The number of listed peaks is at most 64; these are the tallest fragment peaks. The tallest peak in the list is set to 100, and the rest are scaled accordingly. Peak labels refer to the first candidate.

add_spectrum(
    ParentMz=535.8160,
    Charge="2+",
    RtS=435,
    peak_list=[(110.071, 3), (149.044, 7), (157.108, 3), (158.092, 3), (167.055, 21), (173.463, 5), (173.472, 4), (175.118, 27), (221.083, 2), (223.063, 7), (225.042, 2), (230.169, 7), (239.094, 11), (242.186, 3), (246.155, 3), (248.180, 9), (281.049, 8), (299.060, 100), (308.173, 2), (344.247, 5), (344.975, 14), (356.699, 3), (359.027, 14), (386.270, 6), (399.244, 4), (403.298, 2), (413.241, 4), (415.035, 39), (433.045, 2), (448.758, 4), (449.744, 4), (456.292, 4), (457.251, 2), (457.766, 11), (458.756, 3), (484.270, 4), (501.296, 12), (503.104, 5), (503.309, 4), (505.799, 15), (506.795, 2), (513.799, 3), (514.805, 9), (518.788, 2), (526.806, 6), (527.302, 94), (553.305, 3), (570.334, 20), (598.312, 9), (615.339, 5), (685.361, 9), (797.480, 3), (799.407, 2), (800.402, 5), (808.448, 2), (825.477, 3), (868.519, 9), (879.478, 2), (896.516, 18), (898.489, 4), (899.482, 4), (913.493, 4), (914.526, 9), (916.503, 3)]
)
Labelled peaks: y1 +R at 175.118, y2 +A at 246.155, y4 +PI at 456.292, y5 +N at 570.334, y6 +D at 685.361, b1 +(+229.16)-R at 386.270, b2 +D at 501.296, b3 +N at 615.339, b4^2+ +P at 356.699, b5 +I at 825.477, b5^2+ at 413.241, b6 +A at 896.516, b6^2+ at 448.758, y1-H2O at 157.108, y1-NH3 at 158.092, y5-NH3 at 553.305, b2-NH3 at 484.270, b3-NH3 at 598.312, b5-NH3 at 808.448, b6-NH3 at 879.478, a5 at 797.480, a6 at 868.519, p-H2O^2+ at 526.806, p-NH3^2+ at 527.302, whole tag at 230.169
Putative peptide: (+229.16)-RDNPIAR
Confidence in the match: firm
Lower-ranked matches: none found
Mods: a TMT 6/10/11-plex tag on the N-terminus; Monoisotopic mass: 1069.6195 Da; Protein's organism: Chaetomium thermophilum; Stretches of unproven order: none

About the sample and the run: Species of origin: Thermochaetoides thermophila. Sample conditions: strain: CGMCC 3.17990; material: mycelium; medium: CCM medium; time: 3 days growth; temperature: 30, 50 and 55 °C mixed in one TMT set; fraction: 7. The digestion used trypsin. Run on Q Exactive Plus, fragmented with HCD.